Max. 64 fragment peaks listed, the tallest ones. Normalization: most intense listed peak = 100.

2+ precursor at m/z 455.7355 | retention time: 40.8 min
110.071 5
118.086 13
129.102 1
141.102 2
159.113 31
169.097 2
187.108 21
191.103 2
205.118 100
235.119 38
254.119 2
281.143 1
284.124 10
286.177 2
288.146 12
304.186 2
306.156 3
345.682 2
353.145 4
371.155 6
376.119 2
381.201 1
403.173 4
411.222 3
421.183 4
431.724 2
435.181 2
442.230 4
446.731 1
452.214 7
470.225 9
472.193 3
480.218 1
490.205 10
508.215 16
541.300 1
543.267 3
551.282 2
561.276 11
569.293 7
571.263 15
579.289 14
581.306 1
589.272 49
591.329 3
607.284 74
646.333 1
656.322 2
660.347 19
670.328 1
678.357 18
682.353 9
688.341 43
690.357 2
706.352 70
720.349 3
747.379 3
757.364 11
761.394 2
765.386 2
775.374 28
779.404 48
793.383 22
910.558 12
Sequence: HPADSVVSV [confident, 99%]
Elemental formula: C39H63N11O14
Calculated monoisotopic mass: 909.4556 Da
Share of listed intensity explained: 73%
Bonds covered: 7 of 8
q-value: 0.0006
From protein: Solute carrier family 25 member 3 (SLC25A3, Q00325)
Residues: 282-290
Organism: Homo sapiens
Measured neutral mass: 909.456 Da
Order not shown by the fragments: H1-P2
Ions assigned:
110.071 5 imm H
118.086 13 y1
129.102 1 unassigned
141.102 2 int PA-28
159.113 31 unassigned
169.097 2 int PA
187.108 21 y2-18
191.103 2 unassigned
205.118 100 y2
235.119 38 b2
254.119 2 unassigned
281.143 1 unassigned
284.124 10 int PAD
286.177 2 y3-18
288.146 12 b3-18
304.186 2 y3
306.156 3 b3
345.682 2 unassigned
353.145 4 unassigned
371.155 6 int PADS
376.119 2 unassigned
381.201 1 unassigned
403.173 4 b4-18
411.222 3 unassigned
421.183 4 b4
431.724 2 unassigned
435.181 2 unassigned
442.230 4 unassigned
446.731 1 parent-18(2+)
452.214 7 unassigned
470.225 9 int PADSV
472.193 3 unassigned
480.218 1 a5
490.205 10 b5-18
508.215 16 b5
541.300 1 unassigned
543.267 3 unassigned
551.282 2 unassigned
561.276 11 unassigned
569.293 7 int PADSVV
571.263 15 unassigned
579.289 14 a6
581.306 1 unassigned
589.272 49 b6-18
591.329 3 unassigned
607.284 74 b6
646.333 1 unassigned
656.322 2 unassigned
660.347 19 unassigned
670.328 1 unassigned
678.357 18 a7
682.353 9 unassigned
688.341 43 b7-18
690.357 2 unassigned
706.352 70 b7
720.349 3 unassigned
747.379 3 unassigned
757.364 11 unassigned
761.394 2 unassigned
765.386 2 a8
775.374 28 b8-18
779.404 48 unassigned
793.383 22 b8
910.558 12 unassigned

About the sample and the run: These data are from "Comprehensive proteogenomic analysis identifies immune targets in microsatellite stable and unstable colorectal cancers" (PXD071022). The material is from Homo sapiens. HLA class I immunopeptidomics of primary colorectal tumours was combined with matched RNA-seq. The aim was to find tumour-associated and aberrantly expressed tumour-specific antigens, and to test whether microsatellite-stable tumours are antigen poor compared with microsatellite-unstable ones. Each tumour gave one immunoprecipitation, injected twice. Experimental condition: material: primary tumor tissue (colon); clinical group: colorectal adenocarcinoma; extract: HLA class I peptides (W6/32 immunoprecipitation). Digestion: none; peptides measured without protease treatment. The instrument used was Orbitrap Ascend.